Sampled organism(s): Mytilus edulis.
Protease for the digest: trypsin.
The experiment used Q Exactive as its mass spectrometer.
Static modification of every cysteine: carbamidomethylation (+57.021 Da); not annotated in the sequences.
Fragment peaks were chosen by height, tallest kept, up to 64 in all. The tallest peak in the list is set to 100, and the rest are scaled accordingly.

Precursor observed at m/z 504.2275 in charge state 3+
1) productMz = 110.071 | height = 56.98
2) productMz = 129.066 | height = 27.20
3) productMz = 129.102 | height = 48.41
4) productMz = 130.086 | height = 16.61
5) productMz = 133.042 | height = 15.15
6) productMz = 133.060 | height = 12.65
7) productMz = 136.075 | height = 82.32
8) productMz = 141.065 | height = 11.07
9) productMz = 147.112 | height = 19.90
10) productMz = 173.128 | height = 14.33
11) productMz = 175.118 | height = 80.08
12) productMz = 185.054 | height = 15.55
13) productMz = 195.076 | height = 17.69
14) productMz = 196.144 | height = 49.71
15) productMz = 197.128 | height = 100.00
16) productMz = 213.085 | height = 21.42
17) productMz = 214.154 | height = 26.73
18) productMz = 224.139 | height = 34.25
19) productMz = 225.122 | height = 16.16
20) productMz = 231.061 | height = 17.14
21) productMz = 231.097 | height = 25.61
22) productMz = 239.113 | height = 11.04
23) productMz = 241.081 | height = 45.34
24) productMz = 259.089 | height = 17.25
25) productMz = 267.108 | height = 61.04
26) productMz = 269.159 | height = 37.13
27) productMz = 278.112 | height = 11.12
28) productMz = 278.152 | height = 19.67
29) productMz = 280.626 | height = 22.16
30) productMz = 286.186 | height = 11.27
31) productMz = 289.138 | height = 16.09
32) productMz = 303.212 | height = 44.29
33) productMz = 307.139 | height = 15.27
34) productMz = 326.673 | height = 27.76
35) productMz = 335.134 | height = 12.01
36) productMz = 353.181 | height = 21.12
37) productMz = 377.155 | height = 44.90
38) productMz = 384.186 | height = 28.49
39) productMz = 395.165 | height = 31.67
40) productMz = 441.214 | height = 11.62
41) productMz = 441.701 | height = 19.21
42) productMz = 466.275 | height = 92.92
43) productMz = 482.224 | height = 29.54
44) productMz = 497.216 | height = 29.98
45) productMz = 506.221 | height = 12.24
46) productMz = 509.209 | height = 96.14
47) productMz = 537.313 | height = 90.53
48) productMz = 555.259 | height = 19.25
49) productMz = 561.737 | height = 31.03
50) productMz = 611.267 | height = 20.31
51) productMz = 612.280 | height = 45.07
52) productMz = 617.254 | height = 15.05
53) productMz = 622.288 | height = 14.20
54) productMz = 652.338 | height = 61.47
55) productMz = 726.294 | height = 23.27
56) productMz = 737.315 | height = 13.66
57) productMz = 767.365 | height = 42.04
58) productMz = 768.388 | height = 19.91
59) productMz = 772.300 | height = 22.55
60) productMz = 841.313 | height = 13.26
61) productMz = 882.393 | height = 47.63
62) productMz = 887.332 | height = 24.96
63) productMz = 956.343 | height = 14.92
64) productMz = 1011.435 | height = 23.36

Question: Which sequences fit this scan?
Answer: QLEEEDDDAYKR, 0.99

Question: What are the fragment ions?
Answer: 466.275: y(3), 537.313: y(4), 136.075: imm(Y), 175.118: y(1), 652.338: y(5), 882.393: y(7), 241.081: internal EE-H2O, 303.212: y(2), 767.365: y(6), 269.159: y(4)(2+), 224.139: b(2)-H2O, 561.737: y(9)-H2O(2+), 497.216: y(8)-H2O(2+), 482.224: b(4)-H2O, 384.186: y(6)(2+), 326.673: y(5)(2+), 214.154: a(2), 231.097: internal EE-CO, 1011.435: y(8), 726.294: b(6)-H2O, 353.181: b(3)-H2O, 611.267: b(5)-H2O, 441.701: y(7)(2+), 259.089: internal EE, 231.061: internal DD, 225.122: b(2)-NH3, 956.343: b(8)-H2O, 841.313: b(7)-H2O, 506.221: y(8)(2+), 286.186: y(2)-NH3
Probably co-isolated: HEQNIDCGGGYMK/3 at m/z 503.55, with 147.112: y(1), 267.108: b(2), 278.152: y(2), 395.165: b(3), 441.214: y(3), 509.209: b(4), 555.259: y(5), 612.280: y(6), 622.288: b(5), 737.315: b(6), 887.332: y(8)